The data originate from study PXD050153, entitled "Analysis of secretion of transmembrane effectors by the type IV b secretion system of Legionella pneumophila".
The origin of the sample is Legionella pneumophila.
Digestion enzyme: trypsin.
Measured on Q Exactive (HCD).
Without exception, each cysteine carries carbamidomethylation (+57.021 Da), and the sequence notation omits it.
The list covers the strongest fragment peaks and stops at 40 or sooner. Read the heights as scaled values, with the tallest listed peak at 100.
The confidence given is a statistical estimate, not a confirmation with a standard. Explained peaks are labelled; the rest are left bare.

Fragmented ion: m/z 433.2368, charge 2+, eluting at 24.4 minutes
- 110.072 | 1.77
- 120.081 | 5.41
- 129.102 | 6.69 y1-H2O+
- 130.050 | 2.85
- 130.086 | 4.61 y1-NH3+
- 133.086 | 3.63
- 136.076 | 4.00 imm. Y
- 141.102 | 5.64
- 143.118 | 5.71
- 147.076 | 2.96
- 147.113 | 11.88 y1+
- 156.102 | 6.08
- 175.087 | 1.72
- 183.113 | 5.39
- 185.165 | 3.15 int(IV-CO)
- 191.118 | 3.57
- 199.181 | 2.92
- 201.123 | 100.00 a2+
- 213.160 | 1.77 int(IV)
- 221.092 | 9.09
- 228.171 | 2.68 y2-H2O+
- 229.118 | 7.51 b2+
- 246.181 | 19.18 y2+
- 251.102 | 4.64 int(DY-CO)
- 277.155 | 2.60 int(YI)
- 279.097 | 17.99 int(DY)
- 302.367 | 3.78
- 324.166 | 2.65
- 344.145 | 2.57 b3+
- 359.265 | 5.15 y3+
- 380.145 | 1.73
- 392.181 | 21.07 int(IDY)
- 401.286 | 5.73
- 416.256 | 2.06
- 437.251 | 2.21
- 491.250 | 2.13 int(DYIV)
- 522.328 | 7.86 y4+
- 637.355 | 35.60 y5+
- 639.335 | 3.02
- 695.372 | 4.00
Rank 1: DIDYIVK (prob. 0.99)
Modifications: none
Molecular formula: C40H64N8O13
Theoretical neutral mass: 864.4593 Da
Intensity explained: 76%
Backbone bonds with an ion: 5 of 6
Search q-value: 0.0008
Protein's organism: Legionella pneumophila